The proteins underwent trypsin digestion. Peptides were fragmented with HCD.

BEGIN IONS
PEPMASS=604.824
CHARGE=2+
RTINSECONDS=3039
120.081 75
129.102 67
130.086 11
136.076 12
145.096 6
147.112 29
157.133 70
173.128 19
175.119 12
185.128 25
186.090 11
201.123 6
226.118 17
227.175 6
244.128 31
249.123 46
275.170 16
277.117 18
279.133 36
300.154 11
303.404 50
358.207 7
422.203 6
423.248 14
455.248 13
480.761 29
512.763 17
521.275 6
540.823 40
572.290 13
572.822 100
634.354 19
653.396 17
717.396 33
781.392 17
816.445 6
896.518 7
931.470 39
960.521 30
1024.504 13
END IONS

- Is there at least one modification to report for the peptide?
  Yes, it bears oxidation on M5 and oxidation on M8.

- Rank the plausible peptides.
  1. AIDKM(ox)IVM(ox)GAK: 0.95

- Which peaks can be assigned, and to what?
  y(1)-H2O 129.102 | y(1)-NH3 130.086 | y(1) 147.112 | a(2) 157.133 | b(2) 185.128 | y(2)-NH3 201.123 | y(3) 275.170 | b(3) 300.154 | y(4)-CH4SO 358.207 | y(4) 422.203 | y(8)-CH4SO++ 423.248 | y(8)++ 455.248 | y(9)-CH4SO++ 480.761 | y(9)++ 512.763 | y(5) 521.275 | p-CH4SO++ 572.822 | y(6) 634.354 | y(7)-CH4SO 717.396 | y(7) 781.392 | y(9)-CH4SO 960.521 | y(9) 1024.504